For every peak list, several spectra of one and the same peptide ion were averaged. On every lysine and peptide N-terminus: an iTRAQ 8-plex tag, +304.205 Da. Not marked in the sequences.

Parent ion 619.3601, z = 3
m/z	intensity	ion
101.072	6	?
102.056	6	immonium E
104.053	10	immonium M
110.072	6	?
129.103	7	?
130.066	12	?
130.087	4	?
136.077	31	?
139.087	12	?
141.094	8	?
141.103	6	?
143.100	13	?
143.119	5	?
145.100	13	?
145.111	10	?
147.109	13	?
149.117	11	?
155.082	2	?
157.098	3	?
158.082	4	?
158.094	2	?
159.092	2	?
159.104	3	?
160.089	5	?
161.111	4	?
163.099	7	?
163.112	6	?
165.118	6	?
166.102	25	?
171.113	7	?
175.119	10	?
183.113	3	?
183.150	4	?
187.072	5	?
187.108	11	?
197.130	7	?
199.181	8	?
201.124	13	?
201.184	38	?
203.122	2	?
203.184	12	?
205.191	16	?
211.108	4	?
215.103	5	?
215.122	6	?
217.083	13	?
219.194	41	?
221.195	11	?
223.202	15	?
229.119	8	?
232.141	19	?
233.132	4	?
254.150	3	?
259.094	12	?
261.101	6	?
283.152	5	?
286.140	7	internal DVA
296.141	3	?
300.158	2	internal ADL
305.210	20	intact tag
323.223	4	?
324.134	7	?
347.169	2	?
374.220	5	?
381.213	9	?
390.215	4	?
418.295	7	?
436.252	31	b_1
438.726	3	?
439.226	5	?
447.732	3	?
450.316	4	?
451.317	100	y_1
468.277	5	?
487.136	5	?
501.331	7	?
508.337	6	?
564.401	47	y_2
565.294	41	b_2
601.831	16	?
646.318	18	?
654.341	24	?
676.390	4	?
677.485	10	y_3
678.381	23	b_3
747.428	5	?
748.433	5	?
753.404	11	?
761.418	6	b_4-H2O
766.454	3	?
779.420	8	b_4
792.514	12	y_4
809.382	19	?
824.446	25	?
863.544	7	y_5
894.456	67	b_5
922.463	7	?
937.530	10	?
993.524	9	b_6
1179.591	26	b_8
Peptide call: MELTDVADLLK
Certainty: firm
Mods: only the fixed ones; Theoretical neutral mass: 1855.0586 Da; Protein: Aspartate--tRNA ligase (aspS, P21889); Residues the ladder does not order: none

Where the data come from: The sample comes from Escherichia coli. The peptide ions were fragmented by HCD.